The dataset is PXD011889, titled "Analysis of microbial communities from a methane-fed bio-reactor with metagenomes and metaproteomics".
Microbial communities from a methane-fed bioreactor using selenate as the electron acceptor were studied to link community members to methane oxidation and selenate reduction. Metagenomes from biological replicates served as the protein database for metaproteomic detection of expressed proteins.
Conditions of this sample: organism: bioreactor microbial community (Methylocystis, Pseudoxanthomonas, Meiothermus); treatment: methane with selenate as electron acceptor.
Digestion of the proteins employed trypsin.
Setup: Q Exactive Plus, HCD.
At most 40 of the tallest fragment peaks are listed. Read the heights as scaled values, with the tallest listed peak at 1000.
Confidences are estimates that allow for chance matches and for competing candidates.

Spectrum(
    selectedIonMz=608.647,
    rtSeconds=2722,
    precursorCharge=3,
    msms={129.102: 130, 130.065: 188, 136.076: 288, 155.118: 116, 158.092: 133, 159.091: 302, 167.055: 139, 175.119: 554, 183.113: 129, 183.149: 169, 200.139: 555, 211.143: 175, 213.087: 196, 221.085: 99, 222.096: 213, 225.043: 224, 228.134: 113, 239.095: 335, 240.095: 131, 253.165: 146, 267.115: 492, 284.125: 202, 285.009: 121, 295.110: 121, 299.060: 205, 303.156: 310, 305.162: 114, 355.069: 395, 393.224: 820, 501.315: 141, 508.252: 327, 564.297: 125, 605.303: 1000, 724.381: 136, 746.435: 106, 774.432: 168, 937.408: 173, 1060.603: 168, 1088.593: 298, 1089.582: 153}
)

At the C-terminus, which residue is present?
The residue is arginine (R).

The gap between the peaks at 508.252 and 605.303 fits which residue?
The spacing comes out at 97.051. That corresponds to proline (P), residue mass 97.053.

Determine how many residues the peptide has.
Residue count: 16.

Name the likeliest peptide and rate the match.
MYLRPLLGSGMPDAFR, 99%

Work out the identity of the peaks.
605.30 = y5, 393.22 = y3, 175.12 = y1, 267.12 = a2, 508.25 = y4, 303.16 = y5++, 1088.59 = b10, 136.08 = immonium Y, 284.13 = int PDA, 213.09 = int PD, 211.14 = int PL, 183.15 = int PL-CO, 774.43 = b6, 1060.60 = a10, 158.09 = y1-NH3, 564.30 = b4, 295.11 = b2, 305.16 = y2-NH3, 746.44 = a6

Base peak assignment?
m/z 605.303 is assigned as y5, that is, the last 5 residues (PDAFR), charge 1+.

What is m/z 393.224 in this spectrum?
The peak at m/z 393.224 belongs to y3, i.e. the last 3 residues (AFR), charge 1+.